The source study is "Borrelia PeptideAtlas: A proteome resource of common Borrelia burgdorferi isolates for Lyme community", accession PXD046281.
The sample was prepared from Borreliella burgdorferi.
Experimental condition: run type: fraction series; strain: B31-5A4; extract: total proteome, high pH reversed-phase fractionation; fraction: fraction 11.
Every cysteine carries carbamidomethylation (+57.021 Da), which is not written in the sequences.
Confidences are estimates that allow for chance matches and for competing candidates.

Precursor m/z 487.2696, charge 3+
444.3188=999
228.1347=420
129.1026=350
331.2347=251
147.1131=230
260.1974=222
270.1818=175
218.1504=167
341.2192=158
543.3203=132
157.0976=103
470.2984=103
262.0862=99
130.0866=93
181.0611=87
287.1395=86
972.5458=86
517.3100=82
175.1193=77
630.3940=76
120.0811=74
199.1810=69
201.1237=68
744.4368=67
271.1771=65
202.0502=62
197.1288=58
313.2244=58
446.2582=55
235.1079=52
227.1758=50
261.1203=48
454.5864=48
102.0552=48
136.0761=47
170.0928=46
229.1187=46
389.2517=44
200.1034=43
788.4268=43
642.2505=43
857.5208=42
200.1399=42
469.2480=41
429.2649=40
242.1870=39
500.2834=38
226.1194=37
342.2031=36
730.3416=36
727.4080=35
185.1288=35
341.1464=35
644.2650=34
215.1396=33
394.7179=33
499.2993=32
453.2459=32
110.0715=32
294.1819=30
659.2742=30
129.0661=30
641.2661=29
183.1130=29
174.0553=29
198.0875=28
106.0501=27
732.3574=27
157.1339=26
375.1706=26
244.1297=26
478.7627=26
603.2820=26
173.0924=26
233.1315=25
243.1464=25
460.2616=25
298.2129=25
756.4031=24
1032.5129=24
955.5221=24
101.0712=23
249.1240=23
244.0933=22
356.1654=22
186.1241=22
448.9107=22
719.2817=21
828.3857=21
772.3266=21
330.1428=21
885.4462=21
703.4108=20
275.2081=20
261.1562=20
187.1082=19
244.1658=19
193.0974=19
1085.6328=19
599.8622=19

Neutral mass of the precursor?
M = (m/z − 1.00728) × 3 = 1458.787 Da.

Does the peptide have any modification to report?
Yes, it bears oxidation on M2.

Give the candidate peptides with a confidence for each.
- NM[Oxidation]ILDLNIQNKK [99%]

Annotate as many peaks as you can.
imm. Q (101.0712), y1-H2O (129.1026), y1-NH3 (130.0866), y1 (147.1131), b2-CH4SO (198.0875), b2 (262.0862), y2 (275.2081), b3 (375.1706), y3 (389.2517), y7 2+ (429.2649), y4-H2O (499.2993), y4-NH3 (500.2834), y4 (517.3100), y9 2+ (543.3203), y10 2+ (599.8622), b5 (603.2820), y5 (630.3940), y6-NH3 (727.4080), y6 (744.4368), y7 (857.5208), y8-NH3 (955.5221), y8 (972.5458), y9 (1085.6328)

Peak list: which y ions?
y1, y2, y3, y4, y5, y6, y7, y8, y9 and y10.

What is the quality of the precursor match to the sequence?
Theoretical m/z 487.2694; mass error +0.4 ppm.

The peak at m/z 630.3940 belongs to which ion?
Peak m/z 630.3940 -> y5: the last 5 residues (IQNKK), charge 1+.